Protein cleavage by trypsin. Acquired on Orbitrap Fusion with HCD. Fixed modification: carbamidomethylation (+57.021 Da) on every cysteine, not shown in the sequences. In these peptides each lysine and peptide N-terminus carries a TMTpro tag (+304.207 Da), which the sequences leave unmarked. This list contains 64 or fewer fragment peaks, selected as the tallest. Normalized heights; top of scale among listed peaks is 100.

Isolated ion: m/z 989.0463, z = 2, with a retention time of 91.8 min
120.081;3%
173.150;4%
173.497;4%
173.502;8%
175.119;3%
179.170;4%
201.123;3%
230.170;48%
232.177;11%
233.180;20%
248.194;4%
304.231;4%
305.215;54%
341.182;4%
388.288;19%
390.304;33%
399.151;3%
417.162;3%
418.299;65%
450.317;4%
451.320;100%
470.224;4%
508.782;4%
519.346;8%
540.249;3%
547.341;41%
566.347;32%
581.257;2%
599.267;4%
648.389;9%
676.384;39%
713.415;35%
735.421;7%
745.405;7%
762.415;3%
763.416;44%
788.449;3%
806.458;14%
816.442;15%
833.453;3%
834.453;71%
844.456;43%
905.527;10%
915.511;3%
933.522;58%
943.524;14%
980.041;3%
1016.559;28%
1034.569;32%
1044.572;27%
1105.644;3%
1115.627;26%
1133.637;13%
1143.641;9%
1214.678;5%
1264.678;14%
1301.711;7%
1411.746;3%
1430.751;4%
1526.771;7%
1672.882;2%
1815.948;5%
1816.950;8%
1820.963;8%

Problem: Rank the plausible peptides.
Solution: LEESAVTVMFDK (very high)

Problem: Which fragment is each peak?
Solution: 451.320 = y_1; 834.453 = b_5; 418.299 = b_1; 933.522 = b_6; 305.215 = intact tag; 763.416 = b_4; 844.456 = y_4; 547.341 = b_2; 676.384 = b_3; 713.415 = y_3; 390.304 = a_1; 1034.569 = b_7; 566.347 = y_2; 1016.559 = b_7-H2O; 1044.572 = y_6; 1115.627 = b_8-H2O; 816.442 = b_5-H2O; 806.458 = a_5; 943.524 = y_5; 1264.678 = b_9; 1133.637 = b_8; 905.527 = a_6; 1143.641 = y_7; 648.389 = a_3; 519.346 = a_2; 1526.771 = b_11; 1301.711 = y_9; 735.421 = a_4; 745.405 = b_4-H2O; 1214.678 = y_8; 1430.751 = y_10; 1105.644 = a_8; 980.041 = parent-H2O^2; 201.123 = VT internal; 1411.746 = b_10; 417.162 = EESA internal; 915.511 = b_6-H2O; 120.081 = imm(F)

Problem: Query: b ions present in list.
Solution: b1, b2, b3, b4, b5, b6, b7, b8, b9, b10 and b11.

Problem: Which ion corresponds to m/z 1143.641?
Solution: The m/z 1143.641 peak is y_7, meaning the last 7 residues (VTVMFDK), charge 1+.

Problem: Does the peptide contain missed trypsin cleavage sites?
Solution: Count: 0.